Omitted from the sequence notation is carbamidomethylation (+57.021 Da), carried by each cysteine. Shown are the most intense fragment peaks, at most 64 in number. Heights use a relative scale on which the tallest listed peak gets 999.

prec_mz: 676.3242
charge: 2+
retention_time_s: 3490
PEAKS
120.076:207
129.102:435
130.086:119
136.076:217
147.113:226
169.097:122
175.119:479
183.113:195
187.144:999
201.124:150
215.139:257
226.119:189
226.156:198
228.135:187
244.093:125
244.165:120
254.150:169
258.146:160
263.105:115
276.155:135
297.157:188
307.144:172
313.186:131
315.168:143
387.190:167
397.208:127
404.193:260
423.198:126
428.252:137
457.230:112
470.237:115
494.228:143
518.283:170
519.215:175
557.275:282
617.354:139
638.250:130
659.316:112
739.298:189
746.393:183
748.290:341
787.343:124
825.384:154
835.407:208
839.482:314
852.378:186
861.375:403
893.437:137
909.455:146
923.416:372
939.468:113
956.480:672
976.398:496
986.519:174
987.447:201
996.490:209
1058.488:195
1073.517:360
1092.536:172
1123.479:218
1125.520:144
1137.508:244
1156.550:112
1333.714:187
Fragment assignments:
- 147.113: y1 +K
- 276.155: y2 +E
- 494.228: y4 +M(+15.99)A
- 893.437: y8
- 1137.508: y10 +DE
- 215.139: b2 +TL
- 129.102: y1-18
- 130.086: y1-17
- 258.146: y2-18
- 1073.517: y10-64
- 987.447: b9-18
- 1058.488: b10-18
- 187.144: a2
Peptide candidates: {"TLDENTALM(+15.99)AEK": "90%"}
PTMs: oxidation on M9
Formula: C55H94N14O23S
Monoisotopic mass: 1350.6337 Da
Mass error: +0.1 ppm
Matched intensity: 26%
Bond coverage: 5 of 11
Neutral mass: 1350.634 Da

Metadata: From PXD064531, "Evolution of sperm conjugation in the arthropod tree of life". Digestion was done with trypsin. Tandem mass spectra were obtained on Orbitrap Fusion Lumos.